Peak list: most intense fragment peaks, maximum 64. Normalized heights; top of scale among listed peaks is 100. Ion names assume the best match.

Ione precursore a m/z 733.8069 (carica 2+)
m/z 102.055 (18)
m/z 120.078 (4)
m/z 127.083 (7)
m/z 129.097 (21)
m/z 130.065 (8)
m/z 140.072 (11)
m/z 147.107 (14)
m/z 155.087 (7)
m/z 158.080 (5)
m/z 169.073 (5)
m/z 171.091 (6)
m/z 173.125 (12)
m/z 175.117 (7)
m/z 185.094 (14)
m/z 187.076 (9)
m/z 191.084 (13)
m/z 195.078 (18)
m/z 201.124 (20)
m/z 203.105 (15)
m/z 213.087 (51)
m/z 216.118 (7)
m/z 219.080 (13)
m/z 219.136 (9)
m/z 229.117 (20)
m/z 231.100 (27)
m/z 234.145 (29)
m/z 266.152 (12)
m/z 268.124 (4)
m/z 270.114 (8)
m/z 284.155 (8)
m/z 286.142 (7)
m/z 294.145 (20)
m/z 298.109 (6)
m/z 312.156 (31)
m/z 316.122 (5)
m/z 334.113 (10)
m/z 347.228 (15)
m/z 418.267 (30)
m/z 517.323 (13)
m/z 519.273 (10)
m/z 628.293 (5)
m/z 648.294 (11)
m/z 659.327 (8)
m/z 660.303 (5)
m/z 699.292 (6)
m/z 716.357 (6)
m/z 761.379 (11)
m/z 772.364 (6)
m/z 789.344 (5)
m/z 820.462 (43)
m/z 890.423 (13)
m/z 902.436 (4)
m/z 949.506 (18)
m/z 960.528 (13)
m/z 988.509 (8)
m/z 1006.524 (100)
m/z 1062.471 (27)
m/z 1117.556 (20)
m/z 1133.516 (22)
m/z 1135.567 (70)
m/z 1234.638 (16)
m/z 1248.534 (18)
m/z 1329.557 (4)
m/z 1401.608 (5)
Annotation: y1 = 175.117, y6 = 648.294, y7 = 761.379, y8 = 890.423, y10 = 1062.471, y11 = 1133.516, y12 = 1248.534, b2 = 219.080, a2 = 191.084, immonium E = 102.055
Assignment: M(ox)ADAGDELEADASR
Confidence: probable
Other candidates: nothing close
PTMs: oxidation on M1

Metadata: Cleavage enzyme: trypsin.